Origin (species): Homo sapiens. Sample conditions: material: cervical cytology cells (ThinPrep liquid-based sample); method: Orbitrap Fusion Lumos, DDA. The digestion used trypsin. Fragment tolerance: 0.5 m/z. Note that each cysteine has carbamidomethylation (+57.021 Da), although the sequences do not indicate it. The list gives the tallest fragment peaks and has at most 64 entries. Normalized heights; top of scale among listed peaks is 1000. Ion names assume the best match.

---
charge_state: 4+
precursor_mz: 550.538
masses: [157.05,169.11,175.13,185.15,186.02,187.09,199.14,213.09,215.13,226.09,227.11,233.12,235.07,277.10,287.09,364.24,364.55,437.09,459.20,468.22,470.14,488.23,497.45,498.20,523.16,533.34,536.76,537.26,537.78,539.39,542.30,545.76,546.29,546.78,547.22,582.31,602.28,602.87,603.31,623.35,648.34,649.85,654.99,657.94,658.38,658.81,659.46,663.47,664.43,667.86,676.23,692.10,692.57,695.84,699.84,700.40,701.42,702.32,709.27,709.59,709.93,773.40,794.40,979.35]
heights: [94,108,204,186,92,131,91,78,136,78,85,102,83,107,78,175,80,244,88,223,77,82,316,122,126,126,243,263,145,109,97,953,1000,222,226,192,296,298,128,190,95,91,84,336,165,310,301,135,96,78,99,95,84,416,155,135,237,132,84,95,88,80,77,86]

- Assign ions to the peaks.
  169.11  b2-NH3
175.13  y1
287.09  b3
468.22  y3
497.45  y8++
545.76  y9++
602.28  y10++ or b6-NH3
695.84  b13++
709.59  y12++

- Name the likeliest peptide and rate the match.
  ANTMSNYTLLPPSLLDHRR
How sure: 0.99
Other candidates: none

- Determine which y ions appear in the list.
  y1, y3, y8, y9 and y12.

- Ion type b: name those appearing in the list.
  b3 and b13.

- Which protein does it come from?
  Sulfotransferase 2B1 (SULT2B1, O00204), residues 251 to 269.

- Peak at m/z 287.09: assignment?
  That's b3 at m/z 287.09, in other words the first 3 residues (ANT), charge 1+.